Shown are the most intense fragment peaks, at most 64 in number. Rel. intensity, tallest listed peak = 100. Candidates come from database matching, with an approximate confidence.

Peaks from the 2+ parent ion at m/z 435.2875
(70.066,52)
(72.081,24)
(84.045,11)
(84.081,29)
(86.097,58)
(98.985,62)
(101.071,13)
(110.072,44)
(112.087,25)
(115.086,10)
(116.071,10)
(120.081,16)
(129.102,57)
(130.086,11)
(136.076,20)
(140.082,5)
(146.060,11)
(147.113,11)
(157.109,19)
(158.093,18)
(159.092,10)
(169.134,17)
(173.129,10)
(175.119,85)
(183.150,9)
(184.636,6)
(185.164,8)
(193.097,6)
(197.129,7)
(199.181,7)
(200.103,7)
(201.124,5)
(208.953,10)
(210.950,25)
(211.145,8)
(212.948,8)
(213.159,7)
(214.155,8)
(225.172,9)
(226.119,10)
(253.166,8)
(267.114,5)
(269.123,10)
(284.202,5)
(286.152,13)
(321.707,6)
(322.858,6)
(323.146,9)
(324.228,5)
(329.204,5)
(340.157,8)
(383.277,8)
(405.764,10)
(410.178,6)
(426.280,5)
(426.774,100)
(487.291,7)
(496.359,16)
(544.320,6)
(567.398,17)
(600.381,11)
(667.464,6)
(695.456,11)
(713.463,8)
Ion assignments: 175.12 (y1 +R) | 600.38 (y5) | 713.46 (y6 +L) | 383.28 (b3 +RLL) | 496.36 (b4 +L) | 567.40 (b5 +A) | 284.20 (b5^2) | 695.46 (b6 +Q) | 157.11 (y1-H2O) | 158.09 (y1-NH3) | 286.15 (y2-NH3) | 253.17 (b2-NH3) | 667.46 (a6) | 426.28 (p-H2O^2) | 426.77 (p-NH3^2) | 84.05 (Q-NH3 immonium) | 86.10 (L/I immonium) | 101.07 (Q immonium) | 112.09 (R-NH3 immonium)
Proposed peptide: RLLLAQR
Match probability: 99%
Modified residues: none
Theoretical neutral mass: 868.5607 Da
Bond coverage: 6 of 6
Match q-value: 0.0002
Protein: A-kinase anchoring protein 17A (Akap17a, A0AAA9WW07)
Protein positions: 418-424
Observed mass: 868.560 Da

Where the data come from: Source organism: Mus musculus. The sample: strain: NRAS-mutated mouse melanoma cells; material: cultured melanoma cells; medium: HAM F-12 with 10% fetal bovine serum; extract: anti-ARAF immunoprecipitation, on-bead tryptic digest. The protease used was trypsin. Precursors were fragmented using HCD; instrument: Q Exactive HF-X.